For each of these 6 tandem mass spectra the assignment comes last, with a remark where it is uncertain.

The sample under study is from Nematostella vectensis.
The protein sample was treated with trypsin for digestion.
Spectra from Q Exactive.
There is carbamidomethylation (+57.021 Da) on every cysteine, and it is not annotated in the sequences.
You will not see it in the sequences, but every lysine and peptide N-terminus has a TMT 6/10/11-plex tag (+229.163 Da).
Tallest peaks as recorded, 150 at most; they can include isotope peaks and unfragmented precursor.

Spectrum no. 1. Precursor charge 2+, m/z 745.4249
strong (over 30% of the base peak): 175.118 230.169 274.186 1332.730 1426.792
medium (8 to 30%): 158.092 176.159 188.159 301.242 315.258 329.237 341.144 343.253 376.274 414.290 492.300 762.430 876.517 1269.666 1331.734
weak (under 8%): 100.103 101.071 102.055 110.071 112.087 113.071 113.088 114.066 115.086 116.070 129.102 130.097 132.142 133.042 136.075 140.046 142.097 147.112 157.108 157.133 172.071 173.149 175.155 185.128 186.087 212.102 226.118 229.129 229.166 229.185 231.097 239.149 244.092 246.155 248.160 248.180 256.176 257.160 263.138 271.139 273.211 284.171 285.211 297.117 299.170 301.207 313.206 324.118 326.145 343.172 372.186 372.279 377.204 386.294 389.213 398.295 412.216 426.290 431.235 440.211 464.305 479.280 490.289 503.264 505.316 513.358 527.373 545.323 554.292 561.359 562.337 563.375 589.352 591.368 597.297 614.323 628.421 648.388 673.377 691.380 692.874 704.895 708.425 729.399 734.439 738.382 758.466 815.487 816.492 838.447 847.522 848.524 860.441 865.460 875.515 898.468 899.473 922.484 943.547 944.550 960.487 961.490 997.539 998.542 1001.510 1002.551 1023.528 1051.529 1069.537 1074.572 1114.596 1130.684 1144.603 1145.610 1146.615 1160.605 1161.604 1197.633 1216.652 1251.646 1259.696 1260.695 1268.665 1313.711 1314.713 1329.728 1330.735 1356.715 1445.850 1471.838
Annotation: 175.118 [y1+ +R]; 274.186 [y2+ +V]; 389.213 [y3+ +D]; 614.323 [y5+ +PQ]; 898.468 [y8+ +GNL]; 997.539 [y9+ +V]; 1160.605 [y10+ +Y]; 329.237 [b1+ +V]; 492.300 [b2+ +Y]; 591.368 [b3+ +V]; 648.388 [b4+ +G]; 762.430 [b5+ +N]; 875.515 [b6+ +L]; 1314.713 [b10+]; 157.108 [y1-H2O+]; 158.092 [y1-NH3+]; 256.176 [y2-H2O+]; 257.160 [y2-NH3+]; 372.186 [y3-NH3+]; 597.297 [y5-NH3+]; 1197.633 [b9-H2O+]; 301.242 [a1+]; 464.305 [a2+]; 563.375 [a3+]; 734.439 [a5+]; 847.522 [a6+]; 271.139 [int VGN]; 341.144 [int PQD]; 440.211 [int PQDV]; 101.071 [imm Q]; 112.087 [imm R-NH3]; 136.075 [imm Y]; 230.169 [cleaved tag]; 113.088 [imm R-NH3 13C]; 848.524 [a6+ 13C]; 876.517 [b6+ 13C]; 899.473 [y8+ 13C]; 998.542 [y9+ 13C]; 1161.604 [y10+ 13C]
Proposed peptide: VYVGNLPQDVR isolated at M+1 - 99%
Modified residues: only the fixed ones | Elemental formula: C64[13C]4H110N17[15N]O19 | Share of listed intensity explained: 46% | Bond coverage: 9 of 10 | Organism: Nematostella vectensis

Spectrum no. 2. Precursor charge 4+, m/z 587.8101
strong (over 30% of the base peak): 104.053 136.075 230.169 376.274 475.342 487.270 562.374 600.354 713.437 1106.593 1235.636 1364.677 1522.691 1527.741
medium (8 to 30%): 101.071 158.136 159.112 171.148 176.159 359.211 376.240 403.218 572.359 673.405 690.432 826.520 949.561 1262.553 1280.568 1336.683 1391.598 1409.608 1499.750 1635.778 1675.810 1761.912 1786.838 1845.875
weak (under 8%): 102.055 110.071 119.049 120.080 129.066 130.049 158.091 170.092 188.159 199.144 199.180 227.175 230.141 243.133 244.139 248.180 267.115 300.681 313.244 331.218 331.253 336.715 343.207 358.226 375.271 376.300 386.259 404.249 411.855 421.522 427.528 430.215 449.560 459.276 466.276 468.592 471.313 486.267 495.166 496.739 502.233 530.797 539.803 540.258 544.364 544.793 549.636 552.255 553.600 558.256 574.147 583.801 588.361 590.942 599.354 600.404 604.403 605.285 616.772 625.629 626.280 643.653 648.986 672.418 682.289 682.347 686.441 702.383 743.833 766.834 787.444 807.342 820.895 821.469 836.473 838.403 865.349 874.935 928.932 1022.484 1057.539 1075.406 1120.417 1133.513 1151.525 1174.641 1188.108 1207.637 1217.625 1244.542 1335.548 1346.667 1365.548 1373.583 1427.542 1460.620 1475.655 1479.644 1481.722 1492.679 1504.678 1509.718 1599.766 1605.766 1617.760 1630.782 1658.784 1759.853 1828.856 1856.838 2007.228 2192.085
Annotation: 376.274 [y1+ +K]; 475.342 [y2+ +V]; 562.374 [y3+ +S]; 690.432 [y4+ +Q]; 821.469 [y5+ +M]; 1151.525 [y7+ +E(+37.96)Y]; 1280.568 [y8+ +E]; 1409.608 [y9+ +E]; 1522.691 [y10+ +L]; 1635.778 [y11+ +L]; 874.935 [y12++ +L]; 359.211 [b1+ +E]; 487.270 [b2+ +Q]; 600.354 [b3+ +L]; 713.437 [b4+ +L]; 826.520 [b5+ +L]; 1364.677 [b9+]; 1527.741 [b10+ +Y]; 1658.784 [b11+ +M]; 1786.838 [b12+ +Q]; 544.364 [y3-H2O+]; 672.418 [y4-H2O+]; 673.405 [y4-NH3+]; 336.715 [y4-H2O++]; 1133.513 [y7-H2O+]; 1262.553 [y8-H2O+]; 1391.598 [y9-H2O+]; 1504.678 [y10-H2O+]; 1617.760 [y11-H2O+]; 1346.667 [b9-H2O+]; 1509.718 [b10-H2O+]; 1856.838 [b13-NH3+]; 331.218 [a1+]; 459.276 [a2+]; 572.359 [a3+]; 1336.683 [a9+]; 1499.750 [a10+]; 1630.782 [a11+]; 199.180 [int LL-CO]; 227.175 [int LL]; 243.133 [int LE]; 101.071 [imm Q]; 102.055 [imm E]; 104.053 [imm M]; 136.075 [imm Y]; 230.169 [cleaved tag]
Proposed peptide: EQLLLLEEEYMQSVK with a potassium ion in place of a proton (+37.956 Da) (unlocalised) - 90%
Organism: Nematostella vectensis

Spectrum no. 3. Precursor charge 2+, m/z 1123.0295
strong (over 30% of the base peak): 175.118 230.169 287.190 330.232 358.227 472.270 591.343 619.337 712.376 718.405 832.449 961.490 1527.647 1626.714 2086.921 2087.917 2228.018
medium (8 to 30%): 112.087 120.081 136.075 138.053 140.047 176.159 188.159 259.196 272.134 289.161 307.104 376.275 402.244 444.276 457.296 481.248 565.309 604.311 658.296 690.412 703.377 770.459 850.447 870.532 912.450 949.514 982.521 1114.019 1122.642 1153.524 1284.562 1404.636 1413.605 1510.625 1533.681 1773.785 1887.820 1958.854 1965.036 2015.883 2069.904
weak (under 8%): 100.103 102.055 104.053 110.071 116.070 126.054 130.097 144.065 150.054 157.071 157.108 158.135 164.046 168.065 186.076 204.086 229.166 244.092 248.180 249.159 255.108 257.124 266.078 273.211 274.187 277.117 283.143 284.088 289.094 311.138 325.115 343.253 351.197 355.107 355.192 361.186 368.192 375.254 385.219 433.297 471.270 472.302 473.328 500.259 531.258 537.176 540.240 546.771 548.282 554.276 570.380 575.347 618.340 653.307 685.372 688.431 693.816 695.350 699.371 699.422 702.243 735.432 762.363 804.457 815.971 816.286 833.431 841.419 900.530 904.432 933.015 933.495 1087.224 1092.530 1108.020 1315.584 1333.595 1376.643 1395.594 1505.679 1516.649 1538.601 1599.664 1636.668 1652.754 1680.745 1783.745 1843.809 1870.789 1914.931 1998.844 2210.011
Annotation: 175.118 [y1+ +R]; 289.161 [y2+ +N]; 402.244 [y3+ +L]; 565.309 [y4+ +Y]; 712.376 [y5+ +F]; 841.419 [y6+ +E]; 912.450 [y7+ +A]; 1153.524 [y10+ +N(-17.03)GS]; 1284.562 [y11+ +M]; 1413.605 [y12+ +E]; 1527.647 [y13+ +N]; 1626.714 [y14+ +V]; 1773.785 [y15+ +F]; 1887.820 [y16+ +N]; 1958.854 [y17+ +A]; 287.190 [b1+ +G]; 358.227 [b2+ +A]; 472.270 [b3+ +N]; 619.337 [b4+ +F]; 718.405 [b5+ +V]; 832.449 [b6+ +N]; 961.490 [b7+ +E]; 1092.530 [b8+ +M]; 1333.595 [b11+ +N(-17.03)GS]; 1404.636 [b12+ +A]; 1533.681 [b13+ +E]; 1680.745 [b14+ +F]; 1843.809 [b15+ +Y]; 157.108 [y1-H2O+]; 272.134 [y2-NH3+]; 385.219 [y3-NH3+]; 548.282 [y4-NH3+]; 695.350 [y5-NH3+]; 1395.594 [y12-H2O+]; 1510.625 [y13-NH3+]; 1870.789 [y16-NH3+]; 1315.584 [b11-H2O+]; 1516.649 [b13-NH3+]; 259.196 [a1+]; 330.232 [a2+]; 444.276 [a3+]; 591.343 [a4+]; 690.412 [a5+]; 804.457 [a6+]; 933.495 [a7+]; 1376.643 [a12+]; 1505.679 [a13+]; 1652.754 [a14+]; 1114.019 [parent-H2O++]; 244.092 [int NE]; 277.117 [int EF]; 283.143 [int FY-CO]; 311.138 [int FY]; 361.186 [int NFV]; 102.055 [imm E]; 104.053 [imm M]; 112.087 [imm R-NH3]; 120.081 [imm F]; 136.075 [imm Y]; 230.169 [cleaved tag]
Proposed peptide: GANFVNEMN(-17.03)GSAEFYLNR - 70%; alternatively other - 30%

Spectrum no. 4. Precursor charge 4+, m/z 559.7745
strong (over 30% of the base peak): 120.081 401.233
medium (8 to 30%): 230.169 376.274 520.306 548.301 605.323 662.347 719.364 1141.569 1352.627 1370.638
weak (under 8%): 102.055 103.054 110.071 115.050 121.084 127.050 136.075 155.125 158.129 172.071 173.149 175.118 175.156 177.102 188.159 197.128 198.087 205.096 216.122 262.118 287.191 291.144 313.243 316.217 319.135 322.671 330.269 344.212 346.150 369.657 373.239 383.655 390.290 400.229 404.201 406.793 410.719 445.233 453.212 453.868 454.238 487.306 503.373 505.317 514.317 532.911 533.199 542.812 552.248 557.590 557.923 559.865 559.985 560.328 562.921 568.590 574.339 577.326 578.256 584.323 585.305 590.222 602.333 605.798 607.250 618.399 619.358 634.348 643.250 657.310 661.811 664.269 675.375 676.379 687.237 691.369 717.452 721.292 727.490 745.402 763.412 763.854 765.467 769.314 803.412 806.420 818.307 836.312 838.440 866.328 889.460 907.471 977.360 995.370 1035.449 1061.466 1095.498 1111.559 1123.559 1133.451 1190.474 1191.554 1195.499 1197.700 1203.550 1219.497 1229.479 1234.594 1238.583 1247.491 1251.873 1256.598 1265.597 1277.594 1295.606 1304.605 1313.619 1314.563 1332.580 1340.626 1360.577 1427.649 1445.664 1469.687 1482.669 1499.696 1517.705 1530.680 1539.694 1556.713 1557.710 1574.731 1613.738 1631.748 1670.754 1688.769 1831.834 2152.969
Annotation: 175.118 [y1+ +R]; 1517.705 [y17+]; 1631.748 [y19+ +GG]; 1688.769 [y20+ +G]; 287.191 [b1+ +G]; 344.212 [b2+ +G]; 401.233 [b3+ +G]; 548.301 [b4+ +F]; 605.323 [b5+ +G]; 662.347 [b6+ +G]; 719.364 [b7+ +G]; 1499.696 [y17-H2O+]; 1556.713 [y18-H2O+]; 1613.738 [y19-H2O+]; 1670.754 [y20-H2O+]; 316.217 [a2+]; 373.239 [a3+]; 520.306 [a4+]; 577.326 [a5+]; 634.348 [a6+]; 691.369 [a7+]; 115.050 [int GG]; 172.071 [int GGG]; 177.102 [int GF-CO]; 205.096 [int GF]; 262.118 [int GGF]; 120.081 [imm F]; 230.169 [cleaved tag]; 121.084 [imm F 13C]; 1557.710 [y18-H2O+ 13C]
Proposed peptide: GGGFGGGSSGFSGGSGFGSISGAR - 60%; alternatively other - 40%

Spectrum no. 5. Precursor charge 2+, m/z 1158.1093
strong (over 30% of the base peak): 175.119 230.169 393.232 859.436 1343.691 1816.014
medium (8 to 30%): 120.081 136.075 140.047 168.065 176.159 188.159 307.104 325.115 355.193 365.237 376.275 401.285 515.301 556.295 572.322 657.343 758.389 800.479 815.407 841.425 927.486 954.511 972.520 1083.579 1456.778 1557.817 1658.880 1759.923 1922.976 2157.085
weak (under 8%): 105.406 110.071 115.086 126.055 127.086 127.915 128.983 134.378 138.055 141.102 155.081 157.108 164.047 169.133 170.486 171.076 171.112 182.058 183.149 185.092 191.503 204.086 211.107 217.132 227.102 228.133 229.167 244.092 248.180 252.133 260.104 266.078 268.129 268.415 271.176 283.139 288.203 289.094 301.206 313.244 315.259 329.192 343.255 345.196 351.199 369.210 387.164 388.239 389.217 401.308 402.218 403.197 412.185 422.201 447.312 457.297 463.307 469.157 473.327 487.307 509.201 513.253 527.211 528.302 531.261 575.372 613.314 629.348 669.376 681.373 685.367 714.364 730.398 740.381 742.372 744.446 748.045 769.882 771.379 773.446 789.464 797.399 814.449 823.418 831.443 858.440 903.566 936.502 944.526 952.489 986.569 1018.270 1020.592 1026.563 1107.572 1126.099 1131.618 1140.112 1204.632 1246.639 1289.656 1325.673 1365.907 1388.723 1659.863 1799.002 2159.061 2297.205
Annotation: 175.119 [y1+ +R]; 288.203 [y2+ +L]; 401.285 [y3+ +L]; 927.486 [y8+]; 1026.563 [y9+ +V]; 1083.579 [y10+ +G]; 1246.639 [y11+ +Y]; 1343.691 [y12+ +P]; 1456.778 [y13+ +L]; 1557.817 [y14+ +T]; 1658.880 [y15+ +T]; 1759.923 [y16+ +T]; 1922.976 [y17+ +Y]; 393.232 [b1+ +Y]; 556.295 [b2+ +Y]; 657.343 [b3+ +T]; 758.389 [b4+ +T]; 859.436 [b5+ +T]; 972.520 [b6+ +L]; 1289.656 [b9+ +PYG]; 1388.723 [b10+ +V]; 157.108 [y1-H2O+]; 271.176 [y2-NH3+]; 742.372 [y6-NH3+]; 1325.673 [y12-H2O+]; 740.381 [b4-H2O+]; 841.425 [b5-H2O+]; 954.511 [b6-H2O+]; 365.237 [a1+]; 528.302 [a2+]; 629.348 [a3+]; 730.398 [a4+]; 831.443 [a5+]; 944.526 [a6+]; 244.092 [int NQ(+0.98)]; 283.139 [int PAN]; 527.211 [int PANQ(+0.98)D]; 136.075 [imm Y]; 230.169 [cleaved tag]
Proposed peptide: YYTTTLPYGVPANQ(+0.98)DLLR - 60%; alternatively YYTTTLPYGVPAN(+0.98)QDLLR - 30%
These differ only in where the modification sits.
Organism: Nematostella vectensis

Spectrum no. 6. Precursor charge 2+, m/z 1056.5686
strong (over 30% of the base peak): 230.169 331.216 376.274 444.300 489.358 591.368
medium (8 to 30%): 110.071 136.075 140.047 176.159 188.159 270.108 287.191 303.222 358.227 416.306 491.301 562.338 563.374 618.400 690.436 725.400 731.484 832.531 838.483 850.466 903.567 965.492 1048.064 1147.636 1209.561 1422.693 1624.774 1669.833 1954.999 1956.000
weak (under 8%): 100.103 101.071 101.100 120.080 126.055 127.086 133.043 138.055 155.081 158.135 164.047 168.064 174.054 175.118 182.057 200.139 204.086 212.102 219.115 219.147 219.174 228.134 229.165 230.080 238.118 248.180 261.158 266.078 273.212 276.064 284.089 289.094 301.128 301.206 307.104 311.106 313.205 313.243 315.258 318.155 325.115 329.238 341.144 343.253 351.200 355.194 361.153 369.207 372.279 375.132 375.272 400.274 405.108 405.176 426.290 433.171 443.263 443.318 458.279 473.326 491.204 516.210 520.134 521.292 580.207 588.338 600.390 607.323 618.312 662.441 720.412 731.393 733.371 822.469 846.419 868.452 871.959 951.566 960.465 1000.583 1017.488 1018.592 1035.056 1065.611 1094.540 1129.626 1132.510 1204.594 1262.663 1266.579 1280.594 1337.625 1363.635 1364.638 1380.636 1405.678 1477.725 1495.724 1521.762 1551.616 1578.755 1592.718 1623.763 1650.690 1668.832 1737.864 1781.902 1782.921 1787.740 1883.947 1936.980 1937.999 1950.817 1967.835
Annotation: 376.274 [y1+ +K]; 489.358 [y2+ +L]; 618.400 [y3+ +E]; 731.484 [y4+ +L]; 832.531 [y5+ +T]; 903.567 [y6+ +A]; 1018.592 [y7+ +D]; 1147.636 [y8+ +E]; 1262.663 [y9+ +D]; 1422.693 [y10+ +C]; 1521.762 [y11+ +V]; 1668.832 [y12+ +F]; 1781.902 [y13+ +I]; 331.216 [b1+ +T]; 444.300 [b2+ +I]; 591.368 [b3+ +F]; 690.436 [b4+ +V]; 850.466 [b5+ +C]; 965.492 [b6+ +D]; 1094.540 [b7+ +E]; 1209.561 [b8+ +D]; 1280.594 [b9+ +A]; 1623.763 [b12+ +TLE]; 600.390 [y3-H2O+]; 1000.583 [y7-H2O+]; 1129.626 [y8-H2O+]; 1405.678 [y10-NH3+]; 426.290 [b2-H2O+]; 1363.635 [b10-H2O+]; 303.222 [a1+]; 416.306 [a2+]; 563.374 [a3+]; 662.441 [a4+]; 822.469 [a5+]; 261.158 [int IF]; 276.064 [int CD]; 375.132 [int VCD]; 405.108 [int CDE]; 520.134 [int CDED]; 120.080 [imm F]; 133.043 [imm C(cam)]; 230.169 [cleaved tag]
Proposed peptide: TIFVCDEDATLELK - 99%
Modified residues: only the fixed ones | Elemental formula: C88[13C]8H156N18[15N]2O30S | Share of listed intensity explained: 54% | Bond coverage: 13 of 13 | Organism: Nematostella vectensis | Specificity: one end was not made by the enzyme